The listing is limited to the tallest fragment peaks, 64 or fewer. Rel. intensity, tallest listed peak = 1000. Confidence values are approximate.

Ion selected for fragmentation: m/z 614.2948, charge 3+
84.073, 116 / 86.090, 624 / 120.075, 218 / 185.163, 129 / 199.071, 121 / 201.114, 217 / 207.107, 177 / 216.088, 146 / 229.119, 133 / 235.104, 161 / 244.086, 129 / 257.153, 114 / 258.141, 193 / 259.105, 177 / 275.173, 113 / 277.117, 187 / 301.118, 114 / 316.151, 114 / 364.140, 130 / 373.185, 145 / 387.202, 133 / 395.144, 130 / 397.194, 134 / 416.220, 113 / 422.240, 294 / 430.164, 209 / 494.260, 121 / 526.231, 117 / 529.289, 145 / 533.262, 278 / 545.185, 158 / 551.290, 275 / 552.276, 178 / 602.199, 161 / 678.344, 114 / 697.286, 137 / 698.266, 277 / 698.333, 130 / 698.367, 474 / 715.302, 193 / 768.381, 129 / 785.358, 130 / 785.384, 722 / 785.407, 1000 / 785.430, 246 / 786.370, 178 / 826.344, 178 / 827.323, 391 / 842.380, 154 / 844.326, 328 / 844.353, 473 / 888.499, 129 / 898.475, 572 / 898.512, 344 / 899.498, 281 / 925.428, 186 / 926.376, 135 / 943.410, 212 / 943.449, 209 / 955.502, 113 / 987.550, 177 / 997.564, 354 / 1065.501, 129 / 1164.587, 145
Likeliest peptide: NEGEDGLEVLSFEFQK
Assignment confidence: almost certain
Modifications: none
Molecular formula: C81H121N19O30
Share of listed intensity explained: 37%
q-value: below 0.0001
Protein match: Endoplasmic reticulum transmembrane helix translocase (ATP13A1, Q9HD20)
Organism: Homo sapiens
Precursor neutral mass: 1839.863 Da
Order taken from the database: N1-G3, Q15-K16
Annotated peaks:
* 258.141 = y(2)-NH3
* 275.173 = y(2)
* 301.118 = b(3)
* 422.240 = y(3)
* 430.164 = b(4)
* 533.262 = y(4)-H2O
* 545.185 = b(5)
* 551.290 = y(4)
* 602.199 = b(6)
* 697.286 = b(7)-H2O
* 698.266 = b(7)-NH3
* 698.367 = y(5)
* 715.302 = b(7)
* 785.384 = y(6)
* 827.323 = b(8)-NH3
* 844.326 = b(8)
* 898.475 = y(7)
* 926.376 = b(9)-NH3
* 943.410 = b(9)

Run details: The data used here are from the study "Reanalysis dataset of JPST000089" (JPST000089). Organism(s): Homo sapiens. Sample conditions: strain: TIG-120; material: dermal fibroblast cells. Proteins were subjected to digestion with trypsin. The peptides were measured on TripleTOF 5600.